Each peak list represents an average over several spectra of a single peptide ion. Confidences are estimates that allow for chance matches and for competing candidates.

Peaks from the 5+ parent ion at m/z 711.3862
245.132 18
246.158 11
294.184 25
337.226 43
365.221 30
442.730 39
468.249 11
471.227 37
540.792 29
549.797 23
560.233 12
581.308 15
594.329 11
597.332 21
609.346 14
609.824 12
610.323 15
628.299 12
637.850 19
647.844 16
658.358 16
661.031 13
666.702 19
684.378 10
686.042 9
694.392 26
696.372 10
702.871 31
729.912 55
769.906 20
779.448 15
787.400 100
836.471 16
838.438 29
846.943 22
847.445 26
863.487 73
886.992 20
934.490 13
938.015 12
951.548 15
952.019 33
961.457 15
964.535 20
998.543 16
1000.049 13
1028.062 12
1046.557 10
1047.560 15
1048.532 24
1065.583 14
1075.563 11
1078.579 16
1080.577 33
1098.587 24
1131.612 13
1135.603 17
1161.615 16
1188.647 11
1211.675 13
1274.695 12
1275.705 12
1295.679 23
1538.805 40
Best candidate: TLRESAEPITIVSTGPQTNVALLLNSHPELHSK [secure, 99%]
Modified residues: none
Bonds covered: 17 of 32
Order not fixed by the main ion series: T1-A6, I9-T10, V12-S13, P16-Q17, N25-S26, H27-K33
Fragment assignments:
- b8^2, 442.730
- b10-18^2, 540.792
- b10^2, 549.797
- y10^2, 581.308
- b11-18^2, 597.332
- y11^2, 637.850
- b6, 658.358
- y18^3, 666.702
- y12^2, 694.392
- y13^2, 729.912
- b15-17^2, 769.906
- y14^2, 779.448
- b7, 787.400
- y15^2, 836.471
- y7, 847.445
- y16^2, 886.992
- y19^2, 1028.062
- y9, 1048.532
- y20^2, 1078.579
- b10-18, 1080.577
- b10, 1098.587
- b22-17^2, 1131.612
- y10, 1161.615
- b11, 1211.675
- y11, 1274.695
- y11 M+1, 1275.705
- b15-17, 1538.805

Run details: Taxonomy: Escherichia coli. Fragmentation | HCD.